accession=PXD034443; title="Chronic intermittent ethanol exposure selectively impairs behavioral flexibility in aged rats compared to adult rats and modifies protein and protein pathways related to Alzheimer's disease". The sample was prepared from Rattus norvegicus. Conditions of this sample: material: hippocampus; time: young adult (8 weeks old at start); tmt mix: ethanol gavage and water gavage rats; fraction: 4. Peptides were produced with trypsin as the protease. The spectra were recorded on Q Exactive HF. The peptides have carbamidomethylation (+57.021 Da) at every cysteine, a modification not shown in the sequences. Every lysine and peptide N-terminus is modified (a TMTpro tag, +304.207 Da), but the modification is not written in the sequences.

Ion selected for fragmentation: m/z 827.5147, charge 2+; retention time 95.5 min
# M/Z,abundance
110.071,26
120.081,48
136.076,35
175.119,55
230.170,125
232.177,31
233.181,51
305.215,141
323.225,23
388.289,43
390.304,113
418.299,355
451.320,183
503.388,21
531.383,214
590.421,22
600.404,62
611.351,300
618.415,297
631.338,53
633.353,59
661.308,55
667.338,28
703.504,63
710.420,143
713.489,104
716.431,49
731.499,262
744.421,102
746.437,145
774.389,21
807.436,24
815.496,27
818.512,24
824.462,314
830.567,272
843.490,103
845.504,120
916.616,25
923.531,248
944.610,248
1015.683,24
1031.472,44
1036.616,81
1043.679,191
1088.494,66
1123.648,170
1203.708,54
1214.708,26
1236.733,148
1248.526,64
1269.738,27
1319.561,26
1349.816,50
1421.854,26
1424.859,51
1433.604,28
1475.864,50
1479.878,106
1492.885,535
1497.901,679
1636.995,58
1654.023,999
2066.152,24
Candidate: LLSIVNVCK, high, 99%
Chemical formula: C62[13C]14H134N14[15N]4O19S | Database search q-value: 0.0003 | From protein: Exocyst complex component 1 (Exoc1, A0A8I5ZLJ5) | Protein positions: 20-28 | Protein's organism: Rattus norvegicus | Order taken from the database: none
Peak annotations:
451.320,y1
611.351,y2
710.420,y3
824.462,y4
923.531,y5
1036.616,y6
1123.648,y7
1236.733,y8
418.299,b1
531.383,b2
618.415,b3
731.499,b4
830.567,b5
944.610,b6
1043.679,b7
1203.708,b8
807.436,y4-17
600.404,b3-18
713.489,b4-18
390.304,a1
503.388,a2
590.421,a3
703.504,a4
916.616,a6
1015.683,a7
818.512,p-18(2+)
1654.023,p
305.215,intact tag